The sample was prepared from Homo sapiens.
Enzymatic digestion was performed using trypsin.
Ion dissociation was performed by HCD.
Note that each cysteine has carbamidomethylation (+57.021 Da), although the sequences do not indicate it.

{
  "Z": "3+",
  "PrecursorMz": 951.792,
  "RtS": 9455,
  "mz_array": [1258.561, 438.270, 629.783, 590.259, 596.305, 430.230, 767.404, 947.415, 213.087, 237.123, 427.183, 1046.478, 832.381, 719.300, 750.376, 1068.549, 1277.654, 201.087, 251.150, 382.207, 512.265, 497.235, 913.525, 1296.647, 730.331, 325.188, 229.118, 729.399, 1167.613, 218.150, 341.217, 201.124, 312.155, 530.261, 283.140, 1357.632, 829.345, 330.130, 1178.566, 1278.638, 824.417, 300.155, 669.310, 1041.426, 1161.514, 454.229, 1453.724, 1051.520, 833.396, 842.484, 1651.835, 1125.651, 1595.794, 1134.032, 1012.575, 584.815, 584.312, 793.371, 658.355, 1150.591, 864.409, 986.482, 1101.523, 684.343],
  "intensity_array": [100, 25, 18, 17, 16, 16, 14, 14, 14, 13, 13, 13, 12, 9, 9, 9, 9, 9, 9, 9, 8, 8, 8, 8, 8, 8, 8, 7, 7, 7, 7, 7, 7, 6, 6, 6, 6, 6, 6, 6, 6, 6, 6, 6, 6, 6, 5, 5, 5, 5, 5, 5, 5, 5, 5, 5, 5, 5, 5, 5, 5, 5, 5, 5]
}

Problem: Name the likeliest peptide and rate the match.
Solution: GPQVDVK[+43.0058]GPFVEAEVPDVDLECPDAK
P(correct): 0.90
Alternative assignments: [+43.0058]-GPQVDVKGPFVEAEVPDVDLECPDAK [0.05]

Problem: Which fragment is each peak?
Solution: int. EA at 201.087; y2-NH3 at 201.124; int. PD at 213.087; y2 at 218.150; int. VE at 229.118; b3 at 283.140; int. VEA at 300.155; int. VPD at 312.155; int. PQV at 325.188; int. EAE at 330.130; b4 at 382.207; int. PDVD at 427.183; y4 at 430.230; b5 at 497.235; b11(2+) at 584.312; b11(2+) M+1 at 584.815; y5 at 590.259; b6 at 596.305; y11(2+) at 629.783; int. PDVDLE at 669.310; b13(2+) at 684.343; y6 at 719.300; b7-NH3 at 750.376; b7 at 767.404; b8 at 824.417; y7 at 832.381; y8 at 947.415; y9 at 1046.478; b10-NH3 at 1051.520; b10 at 1068.549; b11-NH3 at 1150.591; y10 at 1161.514; b11 at 1167.613; y11 at 1258.561; b12-H2O at 1278.638; b12 at 1296.647; y12 at 1357.632; b15 at 1595.794

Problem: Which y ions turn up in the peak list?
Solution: y2, y4, y5, y6, y7, y8, y9, y10, y11 and y12.

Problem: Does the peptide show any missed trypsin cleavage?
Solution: Missed sites: 0.